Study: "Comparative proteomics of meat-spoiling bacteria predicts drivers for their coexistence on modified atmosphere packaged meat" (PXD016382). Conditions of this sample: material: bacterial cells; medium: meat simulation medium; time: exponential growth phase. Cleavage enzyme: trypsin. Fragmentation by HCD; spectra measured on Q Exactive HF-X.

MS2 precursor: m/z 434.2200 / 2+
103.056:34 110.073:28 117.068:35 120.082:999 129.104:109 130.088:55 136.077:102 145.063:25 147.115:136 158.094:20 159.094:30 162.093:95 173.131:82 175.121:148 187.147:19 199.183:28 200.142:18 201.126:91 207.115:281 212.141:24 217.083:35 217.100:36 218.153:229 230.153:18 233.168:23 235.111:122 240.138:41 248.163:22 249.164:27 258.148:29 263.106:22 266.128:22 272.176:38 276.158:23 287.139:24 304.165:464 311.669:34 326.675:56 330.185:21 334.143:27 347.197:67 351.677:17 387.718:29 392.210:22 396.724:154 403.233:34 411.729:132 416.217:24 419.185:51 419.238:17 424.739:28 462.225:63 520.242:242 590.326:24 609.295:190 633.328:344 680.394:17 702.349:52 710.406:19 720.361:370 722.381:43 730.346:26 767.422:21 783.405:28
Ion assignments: [(120.082, "imm(F)"), (158.094, "y1-NH3+"), (173.131, "int(SL-CO)"), (175.121, "y1+"), (201.126, "int(SL)"), (207.115, "a2+"), (217.083, "int(TD)"), (217.100, "b2-H2O+"), (235.111, "b2+"), (287.139, "y2-NH3+"), (304.165, "y2+"), (330.185, "b3-H2O+"), (351.677, "y6-H2O++"), (520.242, "y4+"), (633.328, "y5+"), (702.349, "y6-H2O+"), (720.361, "y6+")]
Ranked matches:
* FSLTDER (confident)
Mods: none | Calculated monoisotopic mass: 866.4134 Da | Bonds covered: 5 of 6 | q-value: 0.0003 | Precursor neutral mass: 866.425 Da
Likely also present: GSIFDAEK (2+, m/z 433.72): b2+ 145.063, y1+ 147.115, b3+ 258.148, y2+ 276.158, y3+ 347.197, y4+ 462.225, y5+ 609.295, y6+ 722.381